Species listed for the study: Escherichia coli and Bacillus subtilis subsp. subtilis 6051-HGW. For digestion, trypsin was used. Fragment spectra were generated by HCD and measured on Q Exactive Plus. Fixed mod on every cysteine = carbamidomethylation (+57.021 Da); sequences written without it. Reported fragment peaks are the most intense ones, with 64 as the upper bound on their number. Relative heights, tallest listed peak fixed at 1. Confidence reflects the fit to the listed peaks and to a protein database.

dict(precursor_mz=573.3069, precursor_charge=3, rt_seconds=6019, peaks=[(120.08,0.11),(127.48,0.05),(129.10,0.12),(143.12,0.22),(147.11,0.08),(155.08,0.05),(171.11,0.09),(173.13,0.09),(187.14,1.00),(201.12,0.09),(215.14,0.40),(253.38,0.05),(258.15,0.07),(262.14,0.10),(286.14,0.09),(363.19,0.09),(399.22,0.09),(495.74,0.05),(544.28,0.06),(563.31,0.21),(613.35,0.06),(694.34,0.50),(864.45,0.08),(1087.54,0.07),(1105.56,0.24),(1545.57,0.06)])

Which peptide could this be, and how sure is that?
TIIGIDPGSGIMSLTDK - firm

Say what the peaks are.
187.14 -> a2+, 694.34 -> y6+, 215.14 -> b2+, 1105.56 -> y11+, 143.12 -> int(IG-CO), 563.31 -> y5+, 129.10 -> y1-H2O+, 262.14 -> y2+, 286.14 -> int(GID), 363.19 -> y3+, 399.22 -> int(IGID), 171.11 -> int(IG), 173.13 -> int(SL-CO), 201.12 -> int(SL), 864.45 -> y8+, 147.11 -> y1+, 1087.54 -> y11-H2O+, 258.15 -> int(SGI), 613.35 -> b6+, 544.28 -> y11-H2O++, 495.74 -> y10-H2O++, 155.08 -> int(PG)

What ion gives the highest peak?
m/z 187.14 represents a2+, namely the first 2 residues (TI), charge 1+, minus CO.

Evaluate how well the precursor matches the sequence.
The calculated m/z is 573.3062, so the error is +1.2 ppm.

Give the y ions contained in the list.
y1, y2, y3, y5, y6, y8 and y11.

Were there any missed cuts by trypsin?
No site was missed.